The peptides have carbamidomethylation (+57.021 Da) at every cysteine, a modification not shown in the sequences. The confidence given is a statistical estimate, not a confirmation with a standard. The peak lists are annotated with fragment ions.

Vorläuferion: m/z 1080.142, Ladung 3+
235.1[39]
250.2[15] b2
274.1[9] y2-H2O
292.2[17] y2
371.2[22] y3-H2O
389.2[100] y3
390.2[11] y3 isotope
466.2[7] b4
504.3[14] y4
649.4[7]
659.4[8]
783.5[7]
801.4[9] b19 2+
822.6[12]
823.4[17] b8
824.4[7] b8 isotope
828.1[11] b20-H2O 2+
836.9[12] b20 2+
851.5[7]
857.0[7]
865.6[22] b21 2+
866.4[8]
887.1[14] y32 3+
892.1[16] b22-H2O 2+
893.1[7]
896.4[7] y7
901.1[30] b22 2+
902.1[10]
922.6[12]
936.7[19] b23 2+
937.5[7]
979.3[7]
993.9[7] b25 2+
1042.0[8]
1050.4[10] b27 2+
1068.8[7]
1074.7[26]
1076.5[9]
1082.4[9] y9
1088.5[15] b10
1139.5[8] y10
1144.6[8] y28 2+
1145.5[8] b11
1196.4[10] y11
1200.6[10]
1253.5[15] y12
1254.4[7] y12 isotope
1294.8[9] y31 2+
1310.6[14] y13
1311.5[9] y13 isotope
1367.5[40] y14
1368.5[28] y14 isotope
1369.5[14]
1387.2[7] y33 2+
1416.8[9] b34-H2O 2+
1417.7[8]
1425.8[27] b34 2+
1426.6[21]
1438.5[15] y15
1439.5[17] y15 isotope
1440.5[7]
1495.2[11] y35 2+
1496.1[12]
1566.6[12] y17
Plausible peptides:
1. LK[Label:13C(6)15N(2)]TDNAGDQHGGGGGGGGGAGAAGGGGGGENYDDPHK[Label:13C(6)15N(2)] - very high, 99%
Mods: a heavy SILAC label on K2 and a heavy SILAC label on K37
Bonds covered: 22 of 36
Protein's organism: Homo sapiens
Neutral mass: 3237.404 Da
Order not fixed by the main ion series: L1-K2, T3-D4, G7-D8, G29-E30, N31-D33, H36-K37

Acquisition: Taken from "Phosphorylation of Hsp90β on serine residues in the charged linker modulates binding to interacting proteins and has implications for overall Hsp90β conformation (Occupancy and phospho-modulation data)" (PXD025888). Origin (species): Homo sapiens. Acquired on Orbitrap Fusion. Low-resolution MS/MS; allow 0.5 m/z on fragment masses.